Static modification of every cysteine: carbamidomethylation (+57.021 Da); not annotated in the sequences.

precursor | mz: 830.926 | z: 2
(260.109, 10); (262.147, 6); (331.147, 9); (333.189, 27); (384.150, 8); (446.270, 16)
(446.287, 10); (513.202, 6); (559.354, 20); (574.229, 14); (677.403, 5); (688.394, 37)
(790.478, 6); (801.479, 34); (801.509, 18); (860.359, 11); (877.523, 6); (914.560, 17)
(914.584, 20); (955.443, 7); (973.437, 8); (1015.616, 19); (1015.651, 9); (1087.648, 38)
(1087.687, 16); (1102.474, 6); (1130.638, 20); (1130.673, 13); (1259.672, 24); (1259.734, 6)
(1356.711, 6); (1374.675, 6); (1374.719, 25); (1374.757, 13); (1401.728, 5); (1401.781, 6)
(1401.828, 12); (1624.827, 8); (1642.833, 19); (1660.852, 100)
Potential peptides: {"GAGTDEDTLIEILASR": 0.99}
Modified residues: none
Explained intensity: 46%
From protein: Annexin (D915_003086, A0A4E0S0Z4)
Protein's organism: Fasciola hepatica
Neutral mass: 1659.837 Da
Order taken from the database: G1-T4, S15-R16
Marked peaks: 262.15: y(2) | 333.19: y(3) | 384.15: b(5)-H2O | 446.27: y(4) | 513.20: b(6)-H2O | 559.35: y(5) | 688.39: y(6) | 801.48: y(7) | 860.36: b(9) | 914.56: y(8) | 955.44: b(10)-H2O | 973.44: b(10) | 1015.62: y(9) | 1102.47: b(11) | 1130.64: y(10) | 1259.67: y(11) | 1356.71: y(12)-H2O | 1374.72: y(12)

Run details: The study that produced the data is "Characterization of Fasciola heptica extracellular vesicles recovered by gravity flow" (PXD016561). The sample under study is from Fasciola hepatica. The study characterises the protein cargo of extracellular vesicles released in vitro by adult Fasciola hepatica and isolated by a gravity flow dialysis method, comparing it with vesicles from differential centrifugation, and tests their immunomodulatory effects on murine dendritic cells. The deposited data are a shotgun proteomics identification of the gravity-flow vesicles. Sample conditions: material: extracellular vesicles from excretory-secretory products; time: adult stage, 5 h culture; extract: gravity flow dialysis isolation. The digesting enzyme was trypsin.